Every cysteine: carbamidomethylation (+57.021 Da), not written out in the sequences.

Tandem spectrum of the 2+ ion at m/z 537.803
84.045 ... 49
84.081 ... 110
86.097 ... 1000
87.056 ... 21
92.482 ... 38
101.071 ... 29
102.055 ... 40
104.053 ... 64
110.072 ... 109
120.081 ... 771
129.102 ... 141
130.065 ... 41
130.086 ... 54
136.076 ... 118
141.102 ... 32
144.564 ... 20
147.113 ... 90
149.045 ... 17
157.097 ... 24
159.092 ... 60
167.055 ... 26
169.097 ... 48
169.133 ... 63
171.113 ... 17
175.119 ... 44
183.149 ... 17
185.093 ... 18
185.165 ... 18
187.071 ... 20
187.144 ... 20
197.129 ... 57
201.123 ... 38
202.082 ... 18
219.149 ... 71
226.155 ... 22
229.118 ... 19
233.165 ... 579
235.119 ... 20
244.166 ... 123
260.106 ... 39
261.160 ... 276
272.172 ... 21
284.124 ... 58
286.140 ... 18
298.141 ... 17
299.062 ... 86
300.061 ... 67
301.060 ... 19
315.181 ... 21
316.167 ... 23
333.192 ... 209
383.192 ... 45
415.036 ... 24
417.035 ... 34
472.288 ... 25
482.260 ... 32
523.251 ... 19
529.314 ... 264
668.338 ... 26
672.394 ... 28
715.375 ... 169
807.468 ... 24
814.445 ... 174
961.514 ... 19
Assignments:
147.113: y1+ +K
333.192: y2+ +W
529.314: y4+ +PV
715.375: y6+ +GE
814.445: y7+ +V
961.514: y8+ +F
261.160: b2+ +LF
129.102: y1-H2O+
130.086: y1-NH3+
315.181: y2-H2O+
316.167: y2-NH3+
233.165: a2+
157.097: internal VG
169.133: internal PV-CO
187.071: internal GE
197.129: internal PV
284.124: internal GEP
286.140: internal VGE
383.192: internal VGEP
84.045: Imm-E-H2O
84.081: Imm-K-NH3
86.097: Imm-L/I
102.055: Imm-E
120.081: Imm-F
159.092: Imm-W
Best candidate: LFVGEPVWK
Assignment confidence: 99%
Next best: none
Elemental formula: C54H79N11O12
Explained intensity: 75%
Bond coverage: 6 of 8
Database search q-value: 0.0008
Species: Dicentrarchus labrax

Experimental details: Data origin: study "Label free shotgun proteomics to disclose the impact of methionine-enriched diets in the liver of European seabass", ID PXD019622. The sample was taken from Dicentrarchus labrax. The sample: material: liver; time: 85 days of feeding. Cleaved with trypsin. Which instrument? Q Exactive.